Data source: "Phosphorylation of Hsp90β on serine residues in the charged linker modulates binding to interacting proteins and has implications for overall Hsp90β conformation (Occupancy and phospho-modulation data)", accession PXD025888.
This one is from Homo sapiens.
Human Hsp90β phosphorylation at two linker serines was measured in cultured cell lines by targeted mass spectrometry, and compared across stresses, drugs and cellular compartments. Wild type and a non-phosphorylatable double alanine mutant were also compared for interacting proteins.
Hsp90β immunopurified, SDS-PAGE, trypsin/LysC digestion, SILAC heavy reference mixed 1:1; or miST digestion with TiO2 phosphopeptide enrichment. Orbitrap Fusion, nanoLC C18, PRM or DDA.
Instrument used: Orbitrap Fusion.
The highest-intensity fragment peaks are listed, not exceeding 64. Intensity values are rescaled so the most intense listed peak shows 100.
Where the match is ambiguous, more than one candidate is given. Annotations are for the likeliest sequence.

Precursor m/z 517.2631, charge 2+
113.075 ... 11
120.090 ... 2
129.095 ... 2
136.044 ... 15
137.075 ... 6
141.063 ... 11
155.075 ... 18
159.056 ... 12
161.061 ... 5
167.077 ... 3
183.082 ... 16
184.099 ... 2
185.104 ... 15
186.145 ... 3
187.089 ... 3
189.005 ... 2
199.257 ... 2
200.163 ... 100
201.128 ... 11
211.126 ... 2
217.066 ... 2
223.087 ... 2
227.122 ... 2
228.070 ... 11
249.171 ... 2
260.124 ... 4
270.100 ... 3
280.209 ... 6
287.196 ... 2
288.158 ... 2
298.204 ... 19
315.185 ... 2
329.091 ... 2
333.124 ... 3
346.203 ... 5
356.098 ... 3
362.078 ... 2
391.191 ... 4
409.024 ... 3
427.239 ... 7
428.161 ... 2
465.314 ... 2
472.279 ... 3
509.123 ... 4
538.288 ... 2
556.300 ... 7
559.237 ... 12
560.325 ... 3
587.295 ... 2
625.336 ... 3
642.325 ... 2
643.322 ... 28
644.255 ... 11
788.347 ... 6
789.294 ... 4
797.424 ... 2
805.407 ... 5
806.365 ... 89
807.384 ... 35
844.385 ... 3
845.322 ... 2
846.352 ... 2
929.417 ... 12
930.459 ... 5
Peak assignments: y2 +LR[+10.0083] (298.204); y3 +E (427.239); y4 +E (556.300); y5 +S (643.322); y6 +Y (806.365); b3 +NIY (391.191); y4-18 (538.288); y5-18 (625.336); y6-18 (788.347)
Top candidate: NIYSEELR[+10.0083]
Match probability: 0.99
Not ruled out: none
Chemical formula: C38[13C]6H70N8[15N]4O16 | Calculated mass: 1032.5115 Da | Precursor error: +0.1 ppm | Bond coverage: 5 of 7 | Taxon: Homo sapiens | Order not fixed by the main ion series: N1-I2, L7-R8